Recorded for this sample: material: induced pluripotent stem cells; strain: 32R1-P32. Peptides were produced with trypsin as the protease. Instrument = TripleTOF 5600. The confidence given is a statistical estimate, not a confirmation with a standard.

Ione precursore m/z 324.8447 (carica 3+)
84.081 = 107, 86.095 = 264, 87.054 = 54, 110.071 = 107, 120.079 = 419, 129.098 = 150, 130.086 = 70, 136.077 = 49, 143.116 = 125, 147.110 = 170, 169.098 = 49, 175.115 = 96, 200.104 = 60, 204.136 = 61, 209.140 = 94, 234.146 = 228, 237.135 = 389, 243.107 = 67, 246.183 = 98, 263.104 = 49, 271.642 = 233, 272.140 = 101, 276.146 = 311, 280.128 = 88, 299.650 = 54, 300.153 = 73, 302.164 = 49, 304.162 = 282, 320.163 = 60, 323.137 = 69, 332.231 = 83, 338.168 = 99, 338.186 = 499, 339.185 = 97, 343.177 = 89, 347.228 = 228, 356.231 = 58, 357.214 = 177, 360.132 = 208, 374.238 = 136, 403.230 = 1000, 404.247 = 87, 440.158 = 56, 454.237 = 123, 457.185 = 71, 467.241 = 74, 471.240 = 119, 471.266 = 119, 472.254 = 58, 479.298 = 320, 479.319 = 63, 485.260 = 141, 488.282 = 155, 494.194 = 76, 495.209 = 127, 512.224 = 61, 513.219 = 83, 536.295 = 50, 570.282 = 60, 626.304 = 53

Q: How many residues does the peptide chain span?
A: The peptide is 8 residues long.

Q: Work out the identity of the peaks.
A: y1 +K 147.110; y2 +V 246.183; y3 +Q 374.238; y4 +N 488.282; b2 +HV 237.135; b3 +T 338.186; b4 +F 485.260; b5^2 +N 300.153; y1-17 130.086; y3-18 356.231; y3-17 357.214; b4-18 467.241; a2 209.140; imm K-17 84.081; imm N 87.054; imm H 110.071; imm F 120.079

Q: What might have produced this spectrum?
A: HVTFNQVK (secure)

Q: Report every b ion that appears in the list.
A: b2, b3, b4 and b5.

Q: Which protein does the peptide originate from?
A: Tryptophan--tRNA ligase, cytoplasmic (WARS1, P23381), residues 257 to 264.

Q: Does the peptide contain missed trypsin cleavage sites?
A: Zero.